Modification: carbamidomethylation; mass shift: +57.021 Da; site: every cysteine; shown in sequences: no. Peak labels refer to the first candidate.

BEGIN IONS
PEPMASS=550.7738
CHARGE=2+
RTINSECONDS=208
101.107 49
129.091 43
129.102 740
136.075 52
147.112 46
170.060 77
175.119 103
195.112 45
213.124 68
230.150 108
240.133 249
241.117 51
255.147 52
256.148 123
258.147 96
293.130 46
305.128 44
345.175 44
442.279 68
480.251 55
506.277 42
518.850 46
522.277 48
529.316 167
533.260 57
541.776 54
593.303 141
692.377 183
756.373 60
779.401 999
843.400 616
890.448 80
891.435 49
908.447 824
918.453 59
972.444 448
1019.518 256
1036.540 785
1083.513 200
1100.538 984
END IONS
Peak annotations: 779.401 [b7], 1100.538 [p], 908.447 [y8-CH4SO], 843.400 [y7], 972.444 [y8], 240.133 [b2-H2O], 593.303 [y5], 230.150 [a2], 175.119 [y1], 258.147 [b2], 442.279 [y4-CH4SO], 756.373 [y6], 541.776 [p-H2O²⁺], 136.075 [imm. Y], 241.117 [b2-NH3], 101.107 [a1], 305.128 [y2-NH3], 345.175 [b3], 506.277 [y4]
Sequences that fit:
  KESYSALM[Oxidation]R, 99%
Chemical formula: C46H77N13O16S | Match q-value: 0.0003 | Neutral mass: 1099.533 Da | Stretches of unproven order: A6-L7

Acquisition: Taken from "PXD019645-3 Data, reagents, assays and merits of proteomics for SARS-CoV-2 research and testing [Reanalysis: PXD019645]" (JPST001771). The sample: material: cells. The protein sample was treated with trypsin for digestion. Recorded on Orbitrap Fusion Lumos.